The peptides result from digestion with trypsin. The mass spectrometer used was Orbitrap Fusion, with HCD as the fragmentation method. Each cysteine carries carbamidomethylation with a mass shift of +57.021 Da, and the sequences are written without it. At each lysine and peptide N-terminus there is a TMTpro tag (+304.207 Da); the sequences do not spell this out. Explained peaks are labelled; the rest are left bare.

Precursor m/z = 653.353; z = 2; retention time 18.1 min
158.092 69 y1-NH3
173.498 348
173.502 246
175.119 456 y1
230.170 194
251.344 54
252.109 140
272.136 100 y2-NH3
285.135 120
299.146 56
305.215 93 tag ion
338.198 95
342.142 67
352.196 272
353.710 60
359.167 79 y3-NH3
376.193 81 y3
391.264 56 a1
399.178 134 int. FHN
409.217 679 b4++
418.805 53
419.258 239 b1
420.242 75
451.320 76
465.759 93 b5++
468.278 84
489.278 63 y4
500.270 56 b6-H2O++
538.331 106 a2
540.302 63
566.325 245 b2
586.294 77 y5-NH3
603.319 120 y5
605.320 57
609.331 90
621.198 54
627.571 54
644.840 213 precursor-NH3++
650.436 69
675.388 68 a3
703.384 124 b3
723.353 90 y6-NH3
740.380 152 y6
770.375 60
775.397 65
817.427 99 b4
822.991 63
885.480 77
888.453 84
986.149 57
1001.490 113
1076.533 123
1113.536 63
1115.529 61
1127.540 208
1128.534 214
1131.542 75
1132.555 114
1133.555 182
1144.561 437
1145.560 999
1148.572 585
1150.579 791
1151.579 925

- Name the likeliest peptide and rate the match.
  NFHNISNR [very strong, 99%]

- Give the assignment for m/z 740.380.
  m/z 740.380 represents y6, namely the last 6 residues (HNISNR), charge 1+.

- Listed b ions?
  b1, b2, b3, b4 and b5.

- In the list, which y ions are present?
  y1, y3, y4, y5 and y6.